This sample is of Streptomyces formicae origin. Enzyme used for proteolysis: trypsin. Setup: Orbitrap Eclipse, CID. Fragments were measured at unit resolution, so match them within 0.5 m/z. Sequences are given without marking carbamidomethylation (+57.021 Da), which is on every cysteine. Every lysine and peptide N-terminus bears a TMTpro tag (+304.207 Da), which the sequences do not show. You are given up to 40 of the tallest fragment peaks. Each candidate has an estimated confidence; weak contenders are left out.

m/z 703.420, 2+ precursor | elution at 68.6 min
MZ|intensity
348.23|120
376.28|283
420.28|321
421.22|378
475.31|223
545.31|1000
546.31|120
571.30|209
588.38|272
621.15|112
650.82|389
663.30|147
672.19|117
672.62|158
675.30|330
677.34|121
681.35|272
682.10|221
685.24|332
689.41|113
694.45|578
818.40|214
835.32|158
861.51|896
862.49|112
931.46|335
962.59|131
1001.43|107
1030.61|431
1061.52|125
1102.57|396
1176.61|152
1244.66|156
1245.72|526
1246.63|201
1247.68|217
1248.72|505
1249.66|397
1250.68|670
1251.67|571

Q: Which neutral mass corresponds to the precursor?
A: 1404.825 Da, the result of (m/z minus 1.00728) times 2.

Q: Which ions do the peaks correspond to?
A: 545.31 (y(5)), 861.51 (b(6)), 694.45 (precursor-H2O²⁺), 1030.61 (y(10)), 931.46 (y(9)), 376.28 (b(1)), 588.38 (b(3)), 475.31 (b(2)), 818.40 (y(8)), 962.59 (b(7)), 1061.52 (b(8)), 546.31 (y(5) iso1), 348.23 (a(1)), 689.41 (b(4)), 862.49 (b(6) iso1)

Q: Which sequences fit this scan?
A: AVLTGDTVLGR, almost certain, 99%

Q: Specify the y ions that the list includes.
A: y5, y8, y9 and y10.